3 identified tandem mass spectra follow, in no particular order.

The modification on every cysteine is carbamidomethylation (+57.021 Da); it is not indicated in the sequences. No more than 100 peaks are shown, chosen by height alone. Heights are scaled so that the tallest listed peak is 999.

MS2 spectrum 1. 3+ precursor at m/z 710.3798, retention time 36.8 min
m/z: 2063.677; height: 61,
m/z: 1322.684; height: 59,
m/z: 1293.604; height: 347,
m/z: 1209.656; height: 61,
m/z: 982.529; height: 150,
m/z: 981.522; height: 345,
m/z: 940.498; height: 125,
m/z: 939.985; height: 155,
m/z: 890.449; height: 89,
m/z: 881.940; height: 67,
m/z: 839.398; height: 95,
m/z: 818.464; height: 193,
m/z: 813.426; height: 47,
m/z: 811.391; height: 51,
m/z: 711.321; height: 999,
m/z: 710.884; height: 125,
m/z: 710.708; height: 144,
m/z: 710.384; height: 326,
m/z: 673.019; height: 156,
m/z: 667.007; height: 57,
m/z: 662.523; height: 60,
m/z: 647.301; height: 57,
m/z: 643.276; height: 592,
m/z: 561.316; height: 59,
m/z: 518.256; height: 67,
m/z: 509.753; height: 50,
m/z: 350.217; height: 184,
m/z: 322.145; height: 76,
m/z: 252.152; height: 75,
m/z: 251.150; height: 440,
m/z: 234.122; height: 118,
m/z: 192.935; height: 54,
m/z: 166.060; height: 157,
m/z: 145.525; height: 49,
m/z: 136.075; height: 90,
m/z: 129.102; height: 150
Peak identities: y7 at 818.464 | y8 +Y at 981.522 | y11 +NNI at 1322.684 | y15(2+) at 890.449 | y16(2+) +V at 939.985 | b2 +IH at 251.150 | b3 +V at 350.217 | b9(2+) at 518.256 | y1-H2O at 129.102 | y15-NH3(2+) at 881.940 | b9-NH3(2+) at 509.753 | imm(Y) at 136.075 | b2+i at 252.152 | y8+i at 982.529
Assignment: IHVVDDKNNIYTVEQLTK (0.90)
Theoretical neutral mass: 2128.1164 Da; Backbone bonds with an ion: 6 of 17

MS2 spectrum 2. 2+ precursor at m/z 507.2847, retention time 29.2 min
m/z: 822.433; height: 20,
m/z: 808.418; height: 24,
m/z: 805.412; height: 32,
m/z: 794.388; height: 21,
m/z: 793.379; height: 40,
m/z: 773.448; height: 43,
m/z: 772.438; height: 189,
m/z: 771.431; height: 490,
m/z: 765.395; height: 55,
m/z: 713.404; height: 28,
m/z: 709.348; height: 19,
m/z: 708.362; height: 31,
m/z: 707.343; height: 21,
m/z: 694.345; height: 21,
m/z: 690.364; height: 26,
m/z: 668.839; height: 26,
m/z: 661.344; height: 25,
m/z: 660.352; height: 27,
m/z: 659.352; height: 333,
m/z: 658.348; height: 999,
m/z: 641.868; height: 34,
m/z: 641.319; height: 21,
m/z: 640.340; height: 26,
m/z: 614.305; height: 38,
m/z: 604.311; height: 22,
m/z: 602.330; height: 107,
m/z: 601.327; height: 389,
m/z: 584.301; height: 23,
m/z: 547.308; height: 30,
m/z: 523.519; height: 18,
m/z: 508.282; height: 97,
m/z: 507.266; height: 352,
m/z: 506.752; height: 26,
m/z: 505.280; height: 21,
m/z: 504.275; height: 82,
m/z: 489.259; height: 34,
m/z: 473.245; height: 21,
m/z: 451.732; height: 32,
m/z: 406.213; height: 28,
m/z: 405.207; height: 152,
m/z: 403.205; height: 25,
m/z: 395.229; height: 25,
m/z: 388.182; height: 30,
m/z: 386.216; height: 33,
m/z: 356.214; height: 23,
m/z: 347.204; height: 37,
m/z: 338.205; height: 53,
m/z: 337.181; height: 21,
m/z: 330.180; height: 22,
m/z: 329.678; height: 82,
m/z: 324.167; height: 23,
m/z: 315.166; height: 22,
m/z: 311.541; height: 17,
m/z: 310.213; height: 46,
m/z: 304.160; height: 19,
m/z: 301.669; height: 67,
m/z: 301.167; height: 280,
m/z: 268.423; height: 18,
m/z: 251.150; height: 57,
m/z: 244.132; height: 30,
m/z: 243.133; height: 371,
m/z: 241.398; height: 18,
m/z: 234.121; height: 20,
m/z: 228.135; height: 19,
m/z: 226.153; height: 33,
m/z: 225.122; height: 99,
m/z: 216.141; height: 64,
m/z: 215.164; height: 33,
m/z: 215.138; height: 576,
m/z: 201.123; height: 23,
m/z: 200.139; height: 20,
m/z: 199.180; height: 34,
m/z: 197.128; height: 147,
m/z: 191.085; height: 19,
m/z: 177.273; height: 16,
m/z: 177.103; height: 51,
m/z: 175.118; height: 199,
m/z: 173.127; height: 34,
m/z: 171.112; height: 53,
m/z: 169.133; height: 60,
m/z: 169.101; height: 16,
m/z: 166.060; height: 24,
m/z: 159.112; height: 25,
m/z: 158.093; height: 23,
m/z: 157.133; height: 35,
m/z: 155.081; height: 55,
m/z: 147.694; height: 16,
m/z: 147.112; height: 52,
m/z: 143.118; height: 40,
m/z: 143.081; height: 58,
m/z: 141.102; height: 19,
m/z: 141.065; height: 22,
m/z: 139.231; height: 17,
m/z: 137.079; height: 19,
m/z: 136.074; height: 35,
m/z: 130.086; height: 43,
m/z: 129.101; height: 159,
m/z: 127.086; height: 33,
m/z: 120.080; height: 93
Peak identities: y1 +R at 175.118 | y2 +E at 304.160 | y3 +T at 405.207 | y4 +V at 504.275 | y5 +P at 601.327 | y5(2+) at 301.167 | y6 +G at 658.348 | y6(2+) at 329.678 | y7 +I at 771.431 | y7(2+) at 386.216 | b2 +EL at 243.133 | b3 +I at 356.214 | y1-NH3 at 158.093 | y3-NH3 at 388.182 | y5-NH3 at 584.301 | y6-H2O at 640.340 | y6-NH3 at 641.319 | b2-H2O at 225.122 | b3-H2O at 338.205 | b4-H2O at 395.229 | a2 at 215.138 | int. GP-CO at 127.086 | int. IG-CO at 143.118 | int. GP at 155.081 | int. PV-CO at 169.133 | int. IG at 171.112 | int. VT-CO at 173.127 | int. PV at 197.128 | int. VT at 201.123 | a2+i at 216.141 | y5(2+)+i at 301.669 | y6(2+)+i at 330.180 | y3+i at 406.213 | y4+i at 505.280 | y5+i at 602.330 | y6+i at 659.352 | y6+2i at 660.352 | y7+i at 772.438 | y7+2i at 773.448
Assignment: ELIGPVTER (0.99)
Theoretical neutral mass: 1012.5553 Da; Backbone bonds with an ion: 7 of 8

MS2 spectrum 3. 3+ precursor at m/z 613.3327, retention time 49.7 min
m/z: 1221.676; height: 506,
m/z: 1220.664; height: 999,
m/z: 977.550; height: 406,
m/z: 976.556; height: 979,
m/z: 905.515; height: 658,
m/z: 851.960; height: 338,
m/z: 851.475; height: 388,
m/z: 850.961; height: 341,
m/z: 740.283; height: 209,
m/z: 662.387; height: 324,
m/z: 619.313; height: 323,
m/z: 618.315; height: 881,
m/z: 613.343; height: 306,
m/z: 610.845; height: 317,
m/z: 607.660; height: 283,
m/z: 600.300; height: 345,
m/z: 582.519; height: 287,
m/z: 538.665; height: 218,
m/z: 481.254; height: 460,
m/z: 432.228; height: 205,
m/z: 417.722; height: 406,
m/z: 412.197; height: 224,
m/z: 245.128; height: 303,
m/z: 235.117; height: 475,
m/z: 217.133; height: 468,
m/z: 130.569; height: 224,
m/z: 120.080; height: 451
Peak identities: y5 at 662.387 | y8 +SGV at 905.515 | y9 +A at 976.556 | y11 +PF at 1220.664 | y11(2+) at 610.845 | y15(2+) at 850.961 | b2 +HP at 235.117 | b4 +VF at 481.254 | b5 +H at 618.315 | b5-H2O at 600.300 | precursor-NH3(3+) at 607.660 | int. PF-CO at 217.133 | int. PF at 245.128 | imm(F) at 120.080 | b5+i at 619.313 | y11+i at 1221.676
Assignment: HPVFHPFASGVNLFIR (0.90)
Theoretical neutral mass: 1836.9788 Da; Backbone bonds with an ion: 7 of 15

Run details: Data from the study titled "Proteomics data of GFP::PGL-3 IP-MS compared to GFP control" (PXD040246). Organism(s): Caenorhabditis elegans. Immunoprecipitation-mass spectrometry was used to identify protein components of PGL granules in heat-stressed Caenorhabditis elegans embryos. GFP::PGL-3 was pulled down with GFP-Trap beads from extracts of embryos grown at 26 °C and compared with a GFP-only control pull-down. Recorded for this sample: material: embryos; treatment: heat stress (26 °C); extract: GFP-Trap immunoprecipitation. For digestion, trypsin was used. Note that the data were acquired on Orbitrap Exploris 480 with HCD fragmentation.